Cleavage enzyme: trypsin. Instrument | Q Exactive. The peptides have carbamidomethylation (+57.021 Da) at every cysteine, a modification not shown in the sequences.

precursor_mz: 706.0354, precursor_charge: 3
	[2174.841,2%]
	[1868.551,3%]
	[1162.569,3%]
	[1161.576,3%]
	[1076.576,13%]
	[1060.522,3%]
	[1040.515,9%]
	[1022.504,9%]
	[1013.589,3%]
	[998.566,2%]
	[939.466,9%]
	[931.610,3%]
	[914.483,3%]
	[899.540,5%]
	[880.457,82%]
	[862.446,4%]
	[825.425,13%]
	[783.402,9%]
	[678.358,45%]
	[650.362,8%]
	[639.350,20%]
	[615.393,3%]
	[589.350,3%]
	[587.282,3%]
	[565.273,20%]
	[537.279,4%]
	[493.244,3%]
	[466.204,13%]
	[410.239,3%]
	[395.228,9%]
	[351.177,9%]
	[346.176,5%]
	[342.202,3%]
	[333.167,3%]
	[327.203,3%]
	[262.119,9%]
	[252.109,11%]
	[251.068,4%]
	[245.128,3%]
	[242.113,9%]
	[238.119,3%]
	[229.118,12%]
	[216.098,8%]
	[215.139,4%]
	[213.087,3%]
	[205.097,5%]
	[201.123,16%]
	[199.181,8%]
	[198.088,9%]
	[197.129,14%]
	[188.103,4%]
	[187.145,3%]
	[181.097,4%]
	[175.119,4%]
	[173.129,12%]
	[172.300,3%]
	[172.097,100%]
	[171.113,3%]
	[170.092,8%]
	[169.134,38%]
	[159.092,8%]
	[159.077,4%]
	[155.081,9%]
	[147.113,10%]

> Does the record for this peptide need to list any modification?
No.

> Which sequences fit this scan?
HNVDVLFGGTPVPGSPFTFK - 0.99

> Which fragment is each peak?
[(147.113, "y1+ +K"), (395.228, "y3+ +TF"), (639.350, "y5+ +PF"), (783.402, "y7+ +GS"), (880.457, "y8+ +P"), (1076.576, "y10+ +PV"), (252.109, "b2+ +HN"), (351.177, "b3+ +V"), (466.204, "b4+ +D"), (565.273, "b5+ +V"), (678.358, "b6+ +L"), (825.425, "b7+ +F"), (939.466, "b9+ +GG"), (1040.515, "b10+ +T"), (862.446, "y8-H2O+"), (333.167, "b3-H2O+"), (1022.504, "b10-H2O+"), (537.279, "a5+"), (650.362, "a6+"), (155.081, "int(PG)"), (159.077, "int(GT)"), (169.134, "int(PV-CO)"), (197.129, "int(PV)"), (198.088, "int(GGT-H2O)"), (205.097, "int(FG)"), (216.098, "int(GGT)"), (242.113, "int(PGS)"), (245.128, "int(PF)"), (262.119, "int(FGG)"), (346.176, "int(PFT)"), (493.244, "int(PFTF)"), (587.282, "int(PGSPFT)")]

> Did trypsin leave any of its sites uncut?
Missed cleavages: none.

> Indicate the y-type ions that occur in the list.
y1, y3, y5, y7, y8 and y10.